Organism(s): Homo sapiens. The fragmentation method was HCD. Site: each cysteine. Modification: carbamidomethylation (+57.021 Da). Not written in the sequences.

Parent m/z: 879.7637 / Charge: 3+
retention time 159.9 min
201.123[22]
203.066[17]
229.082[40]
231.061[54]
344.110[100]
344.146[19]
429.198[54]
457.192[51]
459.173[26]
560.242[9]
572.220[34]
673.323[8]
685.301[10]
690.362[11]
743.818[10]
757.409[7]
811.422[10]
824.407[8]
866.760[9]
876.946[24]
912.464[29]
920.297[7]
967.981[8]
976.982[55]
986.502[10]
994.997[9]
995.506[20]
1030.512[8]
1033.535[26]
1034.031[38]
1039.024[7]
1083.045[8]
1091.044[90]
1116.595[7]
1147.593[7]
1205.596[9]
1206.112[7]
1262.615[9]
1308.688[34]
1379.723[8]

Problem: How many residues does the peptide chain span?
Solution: Its length is 23 residues.

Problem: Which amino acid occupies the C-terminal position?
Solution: S, that is, serine.

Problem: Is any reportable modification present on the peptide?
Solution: Yes, modified as follows: acetylation on the N-terminus.

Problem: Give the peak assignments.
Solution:
mz,ion
201.123,internal-LS
203.066,internal-DD-CO
229.082,b2
231.061,internal-DD
344.110,b3
344.146,internal-DDI
429.198,a4
457.192,b4
459.173,internal-DDID
572.220,b5
685.301,b6
690.362,y12++
811.422,y14++
876.946,y15++
912.464,y16++
967.981,y17-H2O++
976.982,y17++
1033.535,y18++
1034.031,y18++ 13C
1091.044,y19++
1147.593,y20++
1262.615,y22++
1308.688,y11
1379.723,y12

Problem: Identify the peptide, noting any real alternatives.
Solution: [+42.0106]-ADDIDIEAMLEAPYKKDENKLSS
Estimated confidence: almost certain
Close rivals: none close

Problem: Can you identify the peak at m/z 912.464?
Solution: You are looking at y16++ at m/z 912.464, which corresponds to the last 16 residues (AMLEAPYKKDENKLSS), charge 2+.

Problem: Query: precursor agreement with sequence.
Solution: Compared with the calculated m/z (879.7582), the error amounts to +6.3 ppm.